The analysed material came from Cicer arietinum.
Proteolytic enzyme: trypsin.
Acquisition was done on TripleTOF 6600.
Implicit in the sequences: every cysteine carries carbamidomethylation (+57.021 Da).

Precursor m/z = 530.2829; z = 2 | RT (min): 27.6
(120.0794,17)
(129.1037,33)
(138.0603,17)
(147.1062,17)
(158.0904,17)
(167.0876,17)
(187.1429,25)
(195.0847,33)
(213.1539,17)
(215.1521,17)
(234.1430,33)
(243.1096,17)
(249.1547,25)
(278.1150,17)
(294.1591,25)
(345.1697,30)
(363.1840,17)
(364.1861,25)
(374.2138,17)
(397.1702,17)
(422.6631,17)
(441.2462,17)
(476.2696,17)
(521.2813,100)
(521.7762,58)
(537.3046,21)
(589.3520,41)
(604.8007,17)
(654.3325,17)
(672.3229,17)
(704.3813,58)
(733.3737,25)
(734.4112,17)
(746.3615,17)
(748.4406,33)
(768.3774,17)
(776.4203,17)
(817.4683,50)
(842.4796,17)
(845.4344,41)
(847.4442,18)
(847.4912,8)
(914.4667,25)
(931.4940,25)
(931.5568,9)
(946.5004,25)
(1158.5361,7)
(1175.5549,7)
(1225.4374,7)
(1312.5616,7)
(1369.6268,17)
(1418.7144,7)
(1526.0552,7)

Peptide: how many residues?
Residue count: 10.

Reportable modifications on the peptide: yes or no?
No, none.

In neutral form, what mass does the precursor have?
Subtract 1.00728 from the m/z and multiply the result by 2: 1058.551 Da.

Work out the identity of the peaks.
234.1430: y2+, 363.1840: y3+, 476.2696: y4+, 589.3520: y5+, 704.3813: y6+, 817.4683: y7+, 931.4940: y8+, 243.1096: b3+, 345.1697: y3-H2O+, 914.4667: y8-NH3+, 521.2813: p-H2O++, 521.7762: p-NH3++

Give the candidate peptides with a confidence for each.
GANLDILESK (prob. 0.90)